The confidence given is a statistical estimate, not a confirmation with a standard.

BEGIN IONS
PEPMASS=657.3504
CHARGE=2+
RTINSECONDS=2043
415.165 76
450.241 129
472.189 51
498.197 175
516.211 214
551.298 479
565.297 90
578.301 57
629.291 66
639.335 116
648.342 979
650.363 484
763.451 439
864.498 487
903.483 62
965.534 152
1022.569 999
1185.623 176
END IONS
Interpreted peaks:
450.24,y4+
551.30,y5+
650.36,y6+
763.45,y7+
864.50,y8+
965.53,y9+
1022.57,y10+
1185.62,y11+
648.34,p-H2O++
Ranked matches:
- QYGTTLVTGFAR - 99%
Bonds covered: 8 of 11 | Stretches of unproven order: G9-R12

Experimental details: Source organism: Arabidopsis thaliana. Sample details: strain: Col-0; time: 2.5 weeks growth; medium: soil, 16 hour photoperiod. Proteins were digested with trypsin. Measurements were performed with Q Exactive as the instrument.